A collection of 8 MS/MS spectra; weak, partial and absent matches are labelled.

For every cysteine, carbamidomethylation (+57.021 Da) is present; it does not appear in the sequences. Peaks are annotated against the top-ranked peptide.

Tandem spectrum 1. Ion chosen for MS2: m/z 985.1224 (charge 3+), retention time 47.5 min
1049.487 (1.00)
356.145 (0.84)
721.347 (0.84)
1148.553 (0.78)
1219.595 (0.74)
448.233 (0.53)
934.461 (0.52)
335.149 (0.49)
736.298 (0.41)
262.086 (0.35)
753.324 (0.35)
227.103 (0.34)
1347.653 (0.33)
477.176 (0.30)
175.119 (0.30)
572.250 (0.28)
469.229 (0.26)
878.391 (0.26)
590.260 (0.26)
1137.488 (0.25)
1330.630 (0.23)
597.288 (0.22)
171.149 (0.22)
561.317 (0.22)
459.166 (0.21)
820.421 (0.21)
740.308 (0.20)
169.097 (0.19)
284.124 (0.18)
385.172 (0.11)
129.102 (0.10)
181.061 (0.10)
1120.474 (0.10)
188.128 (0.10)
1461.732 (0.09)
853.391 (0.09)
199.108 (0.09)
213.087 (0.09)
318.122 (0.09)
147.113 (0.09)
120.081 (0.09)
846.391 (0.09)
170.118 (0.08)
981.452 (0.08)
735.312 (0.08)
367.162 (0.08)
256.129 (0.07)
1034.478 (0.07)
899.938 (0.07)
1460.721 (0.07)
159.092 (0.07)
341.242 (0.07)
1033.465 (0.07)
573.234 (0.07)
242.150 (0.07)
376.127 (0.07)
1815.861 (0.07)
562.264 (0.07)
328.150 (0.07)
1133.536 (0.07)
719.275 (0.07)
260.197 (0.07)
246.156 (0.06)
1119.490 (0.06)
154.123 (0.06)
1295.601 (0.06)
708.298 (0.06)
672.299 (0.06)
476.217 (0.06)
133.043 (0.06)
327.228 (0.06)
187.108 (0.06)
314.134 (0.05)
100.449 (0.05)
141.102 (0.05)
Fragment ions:
y1 +R: 175.119
y2 +C: 335.149
y3 +I: 448.233
y4 +I: 561.317
y5 +C: 721.347
y6 +V: 820.421
y7 +N: 934.461
y8 +D: 1049.487
y9 +V: 1148.553
y10 +A: 1219.595
y11 +Q: 1347.653
y12 +L: 1460.721
y15 +PEE: 1815.861
b2 +NM[+15.9949]: 262.086
b3 +N: 376.127
b4 +T: 477.176
b5 +L: 590.260
b6 +Y: 753.324
b10: 1137.488
y2-NH3: 318.122
y11-NH3: 1330.630
b4-H2O: 459.166
b5-H2O: 572.250
b5-NH3: 573.234
b6-H2O: 735.312
b6-NH3: 736.298
a5: 562.264
internal-TP: 199.108
internal-PD: 213.087
internal-PE: 227.103
internal-LQ: 242.150
internal-PDA: 284.124
internal-TPE: 328.150
internal-PEE: 356.145
internal-PDAT: 385.172
internal-PEEL: 469.229
internal-M[+15.9949]NTL: 476.217
internal-PEELQ: 597.288
C(cam) immonium: 133.043
y12 iso1: 1461.732
Top candidate: NM[+15.9949]NTLYPDATPEELQAVDNVCIICR picked at isotope +1 (99%)
Modifications: oxidation on M2
Share of listed intensity explained: 79%
Bond coverage: 18 of 24
Protein match: E3 ubiquitin-protein ligase synoviolin (Syvn1, Q9DBY1)
Measured neutral mass: 2952.345 Da (M+1 peak)

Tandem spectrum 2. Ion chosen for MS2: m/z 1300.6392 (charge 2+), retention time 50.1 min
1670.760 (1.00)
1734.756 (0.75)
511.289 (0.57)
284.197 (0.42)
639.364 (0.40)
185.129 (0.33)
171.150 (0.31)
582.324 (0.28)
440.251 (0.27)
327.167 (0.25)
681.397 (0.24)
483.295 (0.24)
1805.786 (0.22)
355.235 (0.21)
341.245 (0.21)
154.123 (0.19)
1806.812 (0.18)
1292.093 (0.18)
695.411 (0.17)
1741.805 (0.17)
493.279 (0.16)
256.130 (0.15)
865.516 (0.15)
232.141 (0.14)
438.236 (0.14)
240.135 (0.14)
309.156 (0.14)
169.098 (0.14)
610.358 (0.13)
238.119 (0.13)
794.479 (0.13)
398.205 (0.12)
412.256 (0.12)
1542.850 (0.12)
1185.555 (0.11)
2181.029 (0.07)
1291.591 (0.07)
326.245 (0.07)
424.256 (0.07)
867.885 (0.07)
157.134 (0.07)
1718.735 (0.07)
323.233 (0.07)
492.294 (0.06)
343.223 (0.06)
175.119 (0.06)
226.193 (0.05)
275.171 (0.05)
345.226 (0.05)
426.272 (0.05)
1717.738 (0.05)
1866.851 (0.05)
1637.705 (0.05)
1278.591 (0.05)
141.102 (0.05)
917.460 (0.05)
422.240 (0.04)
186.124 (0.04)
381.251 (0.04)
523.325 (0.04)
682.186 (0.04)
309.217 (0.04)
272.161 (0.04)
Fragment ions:
y1 +R: 175.119
y2 +G: 232.141
y3 +L: 345.226
y4 +F: 492.294
y5 +F: 639.364
y7 +YD: 917.460
y15: 1637.705
y16 +P: 1734.756
y16^2+: 867.885
y17 +A: 1805.786
b2 +AL: 185.129
b3 +V: 284.197
b4 +A: 355.235
b6 +PA: 523.325
b7 +S: 610.358
b8 +A: 681.397
b9 +L: 794.479
b10 +A: 865.516
y16-CH4SO: 1670.760
y16-NH3: 1717.738
y17-CH4SO: 1741.805
y22-CH4SO: 2181.029
a2: 157.134
internal-PAS-H2O: 238.119
internal-APA: 240.135
internal-PAS: 256.130
internal-SAL: 272.161
internal-APAS: 327.167
internal-LVAP: 381.251
internal-PASAL: 440.251
internal-PASALA: 511.289
y16-NH3 iso1: 1718.735
Top candidate: ALVAPASALAPGGNSGNSM[+15.9949]YDFFLGR picked at isotope +1 (99%)
Modifications: oxidation on M19
Share of listed intensity explained: 64%
Bond coverage: 15 of 25
Protein match: Delta(14)-sterol reductase TM7SF2 (Tm7sf2, Q71KT5)
Measured neutral mass: 2599.264 Da (M+1 peak)

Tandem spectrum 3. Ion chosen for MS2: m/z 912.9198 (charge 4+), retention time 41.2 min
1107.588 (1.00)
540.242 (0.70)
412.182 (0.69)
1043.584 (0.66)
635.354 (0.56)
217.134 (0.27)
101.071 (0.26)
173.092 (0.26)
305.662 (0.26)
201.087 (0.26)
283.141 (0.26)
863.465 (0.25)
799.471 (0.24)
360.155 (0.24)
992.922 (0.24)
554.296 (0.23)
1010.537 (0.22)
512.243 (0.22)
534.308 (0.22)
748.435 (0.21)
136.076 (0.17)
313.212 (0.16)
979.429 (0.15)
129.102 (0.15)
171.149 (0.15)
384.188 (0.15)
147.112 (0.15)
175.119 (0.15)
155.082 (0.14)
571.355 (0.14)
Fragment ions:
y1 +R: 175.119
y4 +VM[+15.9949]I: 534.308
y5 +T: 635.354
y6 +L: 748.435
y7 +D: 863.465
y8 +F: 1010.537
y9 +P: 1107.588
y9^2+: 554.296
b2 +AE: 201.087
y5-CH4SO: 571.355
y7-CH4SO: 799.471
y9-CH4SO: 1043.584
b17-NH3^2+: 992.922
a2: 173.092
internal-PG: 155.082
internal-PGQ: 283.141
internal-PFD: 360.155
internal-PGQE: 412.182
internal-PGQEQ: 540.242
Q immonium: 101.071
Y immonium: 136.076
Top candidate: AEEGQYSLNFHNCHNSIPGQEQPFDLTVM[+15.9949]IR picked at isotope +1 (30%); alternatively AEEGQYSLNFHNCHN[+0.9840]SIPGQEQPFDLTVM[+15.9949]IR (15%); alternatively AEEGQYSLN[+0.9840]FHNCHNSIPGQEQPFDLTVM[+15.9949]IR (15%); alternatively AEEGQYSLNFHN[+0.9840]CHNSIPGQEQPFDLTVM[+15.9949]IR (15%); alternatively other (25%)
Either deamidation, or the instrument picked a heavier isotope.
Measured neutral mass: 3647.650 Da (M+1 peak)

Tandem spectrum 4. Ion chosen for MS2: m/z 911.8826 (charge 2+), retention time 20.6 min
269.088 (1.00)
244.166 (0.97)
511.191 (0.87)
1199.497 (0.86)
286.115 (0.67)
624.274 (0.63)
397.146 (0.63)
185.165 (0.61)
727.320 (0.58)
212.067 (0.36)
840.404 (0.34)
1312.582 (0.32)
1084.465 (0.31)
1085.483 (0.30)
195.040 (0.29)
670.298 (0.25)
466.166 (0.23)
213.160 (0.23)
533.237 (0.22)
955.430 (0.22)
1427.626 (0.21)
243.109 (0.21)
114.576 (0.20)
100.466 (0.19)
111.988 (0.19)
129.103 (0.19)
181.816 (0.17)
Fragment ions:
y2 +PK: 244.166
y4 +CE: 533.237
y5 +H: 670.298
y6 +G: 727.320
y7 +L: 840.404
y8 +D: 955.430
y9 +E: 1084.465
y10 +D: 1199.497
y11 +L: 1312.582
b2 +N[-17.0265]N: 212.067
b3 +G: 269.088
b4 +Q: 397.146
b5 +N: 511.191
b6 +L: 624.274
y1-H2O: 129.103
b2-NH3: 195.040
internal-QN: 243.109
Top candidate: N[-17.0265]NGQNLDEDLGHCEPK (35%); alternatively NN[-17.0265]GQNLDEDLGHCEPK (35%); alternatively other (30%)
The fragments leave the site open.
Measured neutral mass: 1821.751 Da

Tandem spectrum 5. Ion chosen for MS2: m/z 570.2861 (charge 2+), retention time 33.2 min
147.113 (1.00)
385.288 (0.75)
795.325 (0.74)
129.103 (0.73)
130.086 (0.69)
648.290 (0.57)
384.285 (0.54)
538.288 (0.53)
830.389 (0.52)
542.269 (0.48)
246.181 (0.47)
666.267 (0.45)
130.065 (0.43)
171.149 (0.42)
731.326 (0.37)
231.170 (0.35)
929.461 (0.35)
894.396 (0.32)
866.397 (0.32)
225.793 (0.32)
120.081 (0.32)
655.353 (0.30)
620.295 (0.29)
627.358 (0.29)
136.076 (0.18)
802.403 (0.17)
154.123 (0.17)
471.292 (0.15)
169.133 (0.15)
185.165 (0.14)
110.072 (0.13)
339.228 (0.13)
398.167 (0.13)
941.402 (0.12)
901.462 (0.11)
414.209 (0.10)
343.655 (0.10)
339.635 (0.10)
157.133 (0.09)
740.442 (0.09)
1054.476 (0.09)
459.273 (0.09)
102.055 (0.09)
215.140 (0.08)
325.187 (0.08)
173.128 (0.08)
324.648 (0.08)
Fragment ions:
y1 +K: 147.113
y2 +V: 246.181
b4: 648.290
b4^2+: 324.648
b5 +M[+15.9949]: 795.325
b5^2+: 398.167
b6 +V: 894.396
y1-H2O: 129.103
y1-NH3: 130.086
b5-CH4SO: 731.326
b7-CH4SO: 929.461
a4: 620.295
a6: 866.397
precursor-CH4SO^2+: 538.288
F immonium: 120.081
Top candidate: [+43.0058]-DRFWM[+15.9949]VVK (70%); alternatively other (30%)
Measured neutral mass: 1138.558 Da

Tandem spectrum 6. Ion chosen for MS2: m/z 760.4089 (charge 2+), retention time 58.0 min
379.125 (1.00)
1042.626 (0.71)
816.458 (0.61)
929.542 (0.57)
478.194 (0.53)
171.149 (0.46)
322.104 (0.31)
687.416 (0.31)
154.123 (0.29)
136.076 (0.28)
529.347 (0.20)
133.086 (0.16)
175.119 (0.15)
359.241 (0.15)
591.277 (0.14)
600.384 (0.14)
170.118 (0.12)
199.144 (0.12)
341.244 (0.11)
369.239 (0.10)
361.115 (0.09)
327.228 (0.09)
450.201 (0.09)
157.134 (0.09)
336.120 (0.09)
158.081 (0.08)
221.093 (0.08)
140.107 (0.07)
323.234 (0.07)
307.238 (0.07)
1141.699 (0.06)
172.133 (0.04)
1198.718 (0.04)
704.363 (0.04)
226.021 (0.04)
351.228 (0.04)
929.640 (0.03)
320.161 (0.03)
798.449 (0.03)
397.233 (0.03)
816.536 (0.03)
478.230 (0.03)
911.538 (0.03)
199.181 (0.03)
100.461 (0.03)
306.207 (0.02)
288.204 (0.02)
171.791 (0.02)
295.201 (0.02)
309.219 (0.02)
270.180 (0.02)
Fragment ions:
y1 +R: 175.119
y2 +L: 288.204
y3 +A: 359.241
y5 +GI: 529.347
y6 +A: 600.384
y7 +S: 687.416
y8 +E: 816.458
y9 +L: 929.542
y10 +L: 1042.626
y11 +V: 1141.699
y12 +G: 1198.718
b2 +[+43.0058]-DY: 322.104
b3 +G: 379.125
b4 +V: 478.194
b5 +L: 591.277
b6 +L: 704.363
y8-H2O: 798.449
y9-H2O: 911.538
b3-H2O: 361.115
a4: 450.201
internal-YG: 221.093
internal-GVL: 270.180
internal-YGV: 320.161
Y immonium: 136.076
Top candidate: [+43.0058]-DYGVLLESAGIALR (85%); alternatively other (15%)
Modifications: carbamylation on the N-terminus
Share of listed intensity explained: 71%
Bond coverage: 11 of 13
Protein match: Thioredoxin-dependent peroxide reductase, mitochondrial (Prdx3, P20108)
Measured neutral mass: 1518.803 Da

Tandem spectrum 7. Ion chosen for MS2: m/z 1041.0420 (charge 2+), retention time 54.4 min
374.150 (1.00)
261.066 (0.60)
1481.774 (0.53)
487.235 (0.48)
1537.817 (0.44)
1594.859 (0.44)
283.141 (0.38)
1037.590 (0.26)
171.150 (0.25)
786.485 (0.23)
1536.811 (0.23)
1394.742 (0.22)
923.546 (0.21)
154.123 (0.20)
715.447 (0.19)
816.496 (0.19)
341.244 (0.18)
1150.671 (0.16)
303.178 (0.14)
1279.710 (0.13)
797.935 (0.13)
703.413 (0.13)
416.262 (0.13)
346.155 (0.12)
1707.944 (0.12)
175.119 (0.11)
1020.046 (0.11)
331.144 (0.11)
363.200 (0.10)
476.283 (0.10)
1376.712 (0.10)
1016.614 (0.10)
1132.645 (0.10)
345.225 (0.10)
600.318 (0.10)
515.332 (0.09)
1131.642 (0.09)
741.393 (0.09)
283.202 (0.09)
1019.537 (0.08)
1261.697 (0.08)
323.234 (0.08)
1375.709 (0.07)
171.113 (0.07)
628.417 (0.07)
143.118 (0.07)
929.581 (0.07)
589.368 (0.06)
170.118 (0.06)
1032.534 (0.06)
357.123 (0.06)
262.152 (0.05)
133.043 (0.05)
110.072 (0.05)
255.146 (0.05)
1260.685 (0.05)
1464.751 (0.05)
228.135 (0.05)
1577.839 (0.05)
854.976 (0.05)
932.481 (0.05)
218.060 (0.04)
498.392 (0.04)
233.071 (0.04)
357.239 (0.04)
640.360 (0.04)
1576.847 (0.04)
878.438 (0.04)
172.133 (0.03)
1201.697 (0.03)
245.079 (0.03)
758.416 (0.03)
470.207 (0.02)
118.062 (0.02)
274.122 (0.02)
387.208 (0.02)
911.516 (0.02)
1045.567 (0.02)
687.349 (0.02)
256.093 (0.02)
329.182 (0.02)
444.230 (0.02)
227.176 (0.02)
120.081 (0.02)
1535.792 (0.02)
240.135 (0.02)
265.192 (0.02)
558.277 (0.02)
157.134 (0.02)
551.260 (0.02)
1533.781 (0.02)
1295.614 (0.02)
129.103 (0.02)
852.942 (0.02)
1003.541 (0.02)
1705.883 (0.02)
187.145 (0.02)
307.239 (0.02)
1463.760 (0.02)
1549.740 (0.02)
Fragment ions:
y1 +R: 175.119
y3 +GA: 303.178
y4 +L: 416.262
y5 +V: 515.332
y6 +L: 628.417
y7 +S: 715.447
y8 +A: 786.485
y9 +H: 923.546
y10 +N: 1037.590
y11 +L: 1150.671
y12 +E: 1279.710
y12^2+: 640.360
y13 +D: 1394.742
y14 +S: 1481.774
y14^2+: 741.393
y15 +L: 1594.859
y15^2+: 797.935
y16 +I: 1707.944
b2 +[+43.0058]-GC: 261.066
b3 +L: 374.150
b4 +I: 487.235
b5 +L: 600.318
b6 +S: 687.349
b11: 1295.614
y12-H2O: 1261.697
y14-H2O: 1463.760
y14-NH3: 1464.751
y15-H2O: 1576.847
y15-NH3: 1577.839
b14-NH3: 1549.740
a2: 233.071
a3: 346.155
precursor-NH3^2+: 1032.534
internal-LG-CO: 143.118
internal-LG: 171.113
internal-LI: 227.176
internal-LN: 228.135
internal-DE: 245.079
internal-CL: 274.122
internal-CLI: 387.208
H immonium: 110.072
C(cam) immonium: 133.043
Top candidate: [+43.0058]-GCLILSDELNHASLVLGAR (85%); alternatively other (15%)
Modifications: carbamylation on the N-terminus
Share of listed intensity explained: 59%
Bond coverage: 16 of 18
Protein match: Serine palmitoyltransferase 2 (Sptlc2, P97363)
Measured neutral mass: 2080.069 Da

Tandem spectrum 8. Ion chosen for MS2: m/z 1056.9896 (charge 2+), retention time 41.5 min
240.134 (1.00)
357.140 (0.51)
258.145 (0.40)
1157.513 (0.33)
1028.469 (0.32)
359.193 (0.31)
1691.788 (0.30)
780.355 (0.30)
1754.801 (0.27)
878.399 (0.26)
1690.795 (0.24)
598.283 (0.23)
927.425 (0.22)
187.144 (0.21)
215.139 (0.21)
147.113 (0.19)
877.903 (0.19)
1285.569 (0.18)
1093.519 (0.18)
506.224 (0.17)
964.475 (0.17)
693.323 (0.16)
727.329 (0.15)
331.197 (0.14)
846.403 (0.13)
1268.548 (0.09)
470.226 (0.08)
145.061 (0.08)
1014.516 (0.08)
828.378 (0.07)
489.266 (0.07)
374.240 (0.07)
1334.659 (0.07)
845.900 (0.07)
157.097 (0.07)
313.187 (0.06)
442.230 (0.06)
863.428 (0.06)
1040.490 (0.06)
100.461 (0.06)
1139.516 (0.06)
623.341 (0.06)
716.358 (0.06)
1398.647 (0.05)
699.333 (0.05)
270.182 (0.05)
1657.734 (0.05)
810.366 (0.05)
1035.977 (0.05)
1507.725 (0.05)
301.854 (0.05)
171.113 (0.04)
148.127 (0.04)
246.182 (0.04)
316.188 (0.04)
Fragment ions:
y1 +K: 147.113
y2 +V: 246.182
y3 +Q: 374.240
y4 +D: 489.266
y6 +GM[+15.9949]: 693.323
y7 +S: 780.355
y8 +F: 927.425
y9 +T: 1028.469
y10 +E: 1157.513
y11 +Q: 1285.569
y12 +L: 1398.647
y15 +SGD: 1657.734
y16 +P: 1754.801
y16^2+: 877.903
b1 +[+43.0058]-T: 145.061
b2 +L: 258.145
b3 +T: 359.193
y7-CH4SO: 716.358
y8-CH4SO: 863.428
y9-CH4SO: 964.475
y9-NH3^2+: 506.224
y10-CH4SO: 1093.519
y11-NH3: 1268.548
y12-CH4SO: 1334.659
y16-CH4SO: 1690.795
y16-CH4SO^2+: 845.900
b2-H2O: 240.134
a3: 331.197
internal-LT-CO: 187.144
internal-LT: 215.139
internal-PSGD: 357.140
internal-PSGDL: 470.226
internal-PSGDLQ: 598.283
y16-CH4SO^2+ iso1: 846.403
y16^2+ iso1: 878.399
y16-CH4SO iso1: 1691.788
Top candidate: [+43.0058]-TLTPSGDLQETFSGM[+15.9949]DQVK (90%)
Modifications: carbamylation on the N-terminus and oxidation on M15
Share of listed intensity explained: 87%
Bond coverage: 15 of 18
Protein match: Presequence protease, mitochondrial (Pitrm1, Q8K411)
Measured neutral mass: 2111.965 Da

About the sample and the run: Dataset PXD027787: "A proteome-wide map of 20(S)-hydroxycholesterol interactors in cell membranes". Organism(s): Mus musculus. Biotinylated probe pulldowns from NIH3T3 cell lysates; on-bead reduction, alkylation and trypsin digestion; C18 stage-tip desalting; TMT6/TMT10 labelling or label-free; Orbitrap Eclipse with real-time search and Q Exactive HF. Sample details: strain: NIH3T3; material: cell lysate; extract: biotinylated 20(S)-hydroxycholesterol probe pulldown. enzyme=trypsin. Fragmentation by HCD.